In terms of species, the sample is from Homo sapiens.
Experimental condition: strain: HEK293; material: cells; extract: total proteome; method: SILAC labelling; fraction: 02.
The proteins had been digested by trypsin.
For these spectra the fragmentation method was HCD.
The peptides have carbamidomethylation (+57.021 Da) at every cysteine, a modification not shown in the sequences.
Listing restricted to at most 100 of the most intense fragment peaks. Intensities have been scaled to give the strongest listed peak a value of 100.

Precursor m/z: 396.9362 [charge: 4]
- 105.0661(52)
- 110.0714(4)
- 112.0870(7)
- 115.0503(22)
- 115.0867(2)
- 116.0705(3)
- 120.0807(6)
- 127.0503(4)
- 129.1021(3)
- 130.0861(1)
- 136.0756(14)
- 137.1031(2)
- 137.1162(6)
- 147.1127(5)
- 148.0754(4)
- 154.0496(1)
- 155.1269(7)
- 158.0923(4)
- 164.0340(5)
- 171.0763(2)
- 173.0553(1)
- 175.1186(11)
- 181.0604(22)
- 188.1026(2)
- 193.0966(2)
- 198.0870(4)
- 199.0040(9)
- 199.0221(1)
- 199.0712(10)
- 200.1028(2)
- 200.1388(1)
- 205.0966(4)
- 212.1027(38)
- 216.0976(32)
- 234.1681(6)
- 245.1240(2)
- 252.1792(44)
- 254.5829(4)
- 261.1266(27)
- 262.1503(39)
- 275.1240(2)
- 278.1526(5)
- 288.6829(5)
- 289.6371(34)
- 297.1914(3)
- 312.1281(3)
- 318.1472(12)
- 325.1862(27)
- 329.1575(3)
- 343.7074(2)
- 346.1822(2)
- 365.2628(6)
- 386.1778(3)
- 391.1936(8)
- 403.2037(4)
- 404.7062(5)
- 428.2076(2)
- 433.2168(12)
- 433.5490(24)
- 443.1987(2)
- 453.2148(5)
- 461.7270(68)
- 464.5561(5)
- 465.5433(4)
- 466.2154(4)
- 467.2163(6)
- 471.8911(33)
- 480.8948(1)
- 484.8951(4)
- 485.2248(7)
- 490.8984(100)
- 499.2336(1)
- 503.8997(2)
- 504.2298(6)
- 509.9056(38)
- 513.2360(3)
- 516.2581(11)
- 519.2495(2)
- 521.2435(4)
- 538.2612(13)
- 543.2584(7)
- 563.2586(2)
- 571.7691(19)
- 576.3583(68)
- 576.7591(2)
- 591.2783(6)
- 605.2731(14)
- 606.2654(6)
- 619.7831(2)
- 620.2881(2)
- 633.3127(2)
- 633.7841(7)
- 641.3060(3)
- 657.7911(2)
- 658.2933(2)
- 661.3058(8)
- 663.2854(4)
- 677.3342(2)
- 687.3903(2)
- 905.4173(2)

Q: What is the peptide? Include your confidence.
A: GGGDRGYGGNRFESR, probability 0.99

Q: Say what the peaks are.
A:
* 175.1186 = y1
* 262.1503 = y2
* 391.1936 = y3
* 538.2612 = y4
* 404.7062 = y6++
* 433.2168 = y7++
* 461.7270 = y8++
* 543.2584 = y9++
* 571.7691 = y10++
* 433.5490 = y11+++
* 471.8911 = y12+++
* 490.8984 = y13+++
* 509.9056 = y14+++
* 115.0503 = b2
* 443.1987 = b5
* 663.2854 = b7
* 158.0923 = y1-NH3
* 245.1240 = y2-NH3
* 677.3342 = y5-NH3
* 905.4173 = y8-NH3
* 453.2148 = y8-NH3++
* 563.2586 = y10-NH3++
* 641.3060 = y11-NH3++
* 173.0553 = int(GD)
* 329.1575 = int(GDR)
* 386.1778 = int(GGDR)
* 112.0870 = R-NH3 immonium
* 120.0807 = F immonium
* 136.0756 = Y immonium